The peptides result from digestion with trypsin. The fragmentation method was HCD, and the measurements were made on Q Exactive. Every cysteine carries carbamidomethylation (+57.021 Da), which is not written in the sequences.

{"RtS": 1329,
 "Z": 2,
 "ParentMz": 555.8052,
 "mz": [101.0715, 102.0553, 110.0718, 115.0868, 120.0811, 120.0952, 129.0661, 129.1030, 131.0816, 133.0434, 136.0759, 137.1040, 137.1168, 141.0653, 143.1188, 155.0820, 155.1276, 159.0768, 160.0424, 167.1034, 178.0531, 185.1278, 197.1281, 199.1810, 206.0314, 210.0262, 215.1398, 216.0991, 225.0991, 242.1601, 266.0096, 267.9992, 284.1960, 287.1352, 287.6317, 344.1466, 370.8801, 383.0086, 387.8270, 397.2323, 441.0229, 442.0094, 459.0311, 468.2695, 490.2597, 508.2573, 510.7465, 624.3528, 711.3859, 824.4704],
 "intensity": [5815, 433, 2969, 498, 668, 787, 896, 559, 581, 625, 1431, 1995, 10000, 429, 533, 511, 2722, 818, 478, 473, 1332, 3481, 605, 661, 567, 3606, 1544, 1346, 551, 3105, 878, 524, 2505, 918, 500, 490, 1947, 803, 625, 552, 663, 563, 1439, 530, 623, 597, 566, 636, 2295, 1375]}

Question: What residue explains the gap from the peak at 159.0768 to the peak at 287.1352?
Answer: The step is 128.0584; glutamine (Q) has residue mass 128.0586 and matches it.

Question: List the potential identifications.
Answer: ASQLSVQQNK[Label:13C(6)15N(2)]
Conf.: very strong

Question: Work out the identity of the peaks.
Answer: 155.1276 y1, 397.2323 y3, 624.3528 y5, 711.3859 y6, 824.4704 y7, 159.0768 b2, 287.1352 b3, 137.1168 y1-18, 508.2573 y4-17, 141.0653 b2-18, 131.0816 a2, 101.0715 immonium Q